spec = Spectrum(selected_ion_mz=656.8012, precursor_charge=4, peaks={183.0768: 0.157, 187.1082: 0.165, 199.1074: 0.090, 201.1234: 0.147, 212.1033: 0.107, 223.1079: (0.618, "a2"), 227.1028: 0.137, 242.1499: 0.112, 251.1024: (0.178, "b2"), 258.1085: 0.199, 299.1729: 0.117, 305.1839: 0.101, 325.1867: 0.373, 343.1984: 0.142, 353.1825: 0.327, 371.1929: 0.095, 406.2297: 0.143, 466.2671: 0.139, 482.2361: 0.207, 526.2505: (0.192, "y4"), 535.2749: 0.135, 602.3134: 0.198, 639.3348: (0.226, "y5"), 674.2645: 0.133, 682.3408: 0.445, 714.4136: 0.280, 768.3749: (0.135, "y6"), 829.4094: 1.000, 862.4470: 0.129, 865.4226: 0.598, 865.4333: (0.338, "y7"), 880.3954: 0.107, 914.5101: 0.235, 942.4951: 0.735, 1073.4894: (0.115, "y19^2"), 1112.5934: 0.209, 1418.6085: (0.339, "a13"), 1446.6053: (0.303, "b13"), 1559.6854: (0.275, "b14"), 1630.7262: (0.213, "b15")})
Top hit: SYEVSLENQTASVIAEPELSYEK and a calcium ion in place of two protons (+37.947 Da), position not fixed by the fragments, probability 40%
Precursor neutral mass: 2623.176 Da

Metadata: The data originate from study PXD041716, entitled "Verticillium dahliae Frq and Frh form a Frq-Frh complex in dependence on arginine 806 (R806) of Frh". Species sampled: Verticillium dahliae JR2. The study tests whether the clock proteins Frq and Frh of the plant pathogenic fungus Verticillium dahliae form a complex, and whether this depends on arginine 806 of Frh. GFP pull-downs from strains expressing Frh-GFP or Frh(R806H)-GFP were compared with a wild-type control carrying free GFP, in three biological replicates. Sample details: strain: JR2; material: mycelium; medium: simulated xylem medium; time: 2 days; extract: GFP pull-down eluate. Digest: trypsin. Which instrument? Q Exactive HF. The peak lists were processed by MaxQuant, which moves fragments of known charge to their 1+ m/z.